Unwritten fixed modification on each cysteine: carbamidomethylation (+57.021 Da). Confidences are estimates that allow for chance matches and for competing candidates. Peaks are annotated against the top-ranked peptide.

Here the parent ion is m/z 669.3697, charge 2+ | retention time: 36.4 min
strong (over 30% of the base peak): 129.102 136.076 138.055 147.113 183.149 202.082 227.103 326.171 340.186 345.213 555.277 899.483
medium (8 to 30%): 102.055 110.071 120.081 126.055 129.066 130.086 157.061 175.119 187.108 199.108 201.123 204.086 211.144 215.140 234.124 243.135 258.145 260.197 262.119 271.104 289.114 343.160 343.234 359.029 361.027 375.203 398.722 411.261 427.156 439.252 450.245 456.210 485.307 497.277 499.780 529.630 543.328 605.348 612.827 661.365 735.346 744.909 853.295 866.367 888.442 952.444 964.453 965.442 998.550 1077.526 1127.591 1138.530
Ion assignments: 147.113 is y1, 345.213 is y3, 899.483 is y8, 450.245 is y8^2+, 998.550 is y9, 499.780 is y9^2+, 1127.591 is y10, 612.827 is y11^2+, 211.144 is b2, 340.186 is b3, 439.252 is b4, 129.102 is y1-H2O, 130.086 is y1-NH3, 183.149 is a2, 411.261 is a4, 326.171 is int. PEV, 456.210 is int. PTQE, 555.277 is int. PTQEV, 102.055 is imm(E)
Putative peptide: LPEVPTQEVPTK (99%)
Modified residues: none
Molecular formula: C60H100N14O20
Backbone bonds with an ion: 6 of 11
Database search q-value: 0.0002
Protein match: Centrosomal protein of 170 kDa protein B (Cep170b, Q80U49)
Location: 239-250
Taxon: Mus musculus
Measured neutral mass: 1336.725 Da
Probably mixed in: NFITQGPYENR (2+), giving 175.119 is y1, 262.119 is b2, 375.203 is b3, 735.346 is y6, 964.453 is y8, 1077.526 is y9

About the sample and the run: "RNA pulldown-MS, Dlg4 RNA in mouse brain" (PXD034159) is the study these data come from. Source organism: Mus musculus. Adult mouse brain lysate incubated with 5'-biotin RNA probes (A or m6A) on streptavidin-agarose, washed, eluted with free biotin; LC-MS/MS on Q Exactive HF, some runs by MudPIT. Conditions of this sample: material: brain lysate; extract: RNA pulldown eluate (biotin elution). The peptides result from digestion with trypsin. The mass spectrometer used for acquisition was Q Exactive HF.